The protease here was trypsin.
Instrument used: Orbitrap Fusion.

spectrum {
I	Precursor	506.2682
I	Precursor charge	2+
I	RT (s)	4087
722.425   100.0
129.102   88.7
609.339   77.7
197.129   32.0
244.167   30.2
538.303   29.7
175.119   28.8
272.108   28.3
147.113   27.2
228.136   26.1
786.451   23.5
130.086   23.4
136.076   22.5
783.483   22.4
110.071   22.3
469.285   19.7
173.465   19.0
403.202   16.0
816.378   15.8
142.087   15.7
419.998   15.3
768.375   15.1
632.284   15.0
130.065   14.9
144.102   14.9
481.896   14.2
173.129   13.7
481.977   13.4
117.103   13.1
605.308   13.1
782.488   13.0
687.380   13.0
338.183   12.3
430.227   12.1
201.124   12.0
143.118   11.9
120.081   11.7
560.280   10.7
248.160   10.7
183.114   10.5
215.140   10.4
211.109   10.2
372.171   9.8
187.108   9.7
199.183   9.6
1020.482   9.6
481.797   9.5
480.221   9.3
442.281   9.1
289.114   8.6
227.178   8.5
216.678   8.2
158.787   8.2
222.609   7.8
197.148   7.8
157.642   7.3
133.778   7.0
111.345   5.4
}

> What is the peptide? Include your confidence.
C[Carboxymethyl]KLASLYR
Probability correct: 98%

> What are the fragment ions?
{"136.076": "immonium Y", "175.119": "y1", "272.108": "b2-H2O", "338.183": "y2", "403.202": "b3", "538.303": "y4", "609.339": "y5", "722.425": "y6"}

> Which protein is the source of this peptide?
Gamma-adducin (ADD3, Q9UEY8), residues 139 to 146.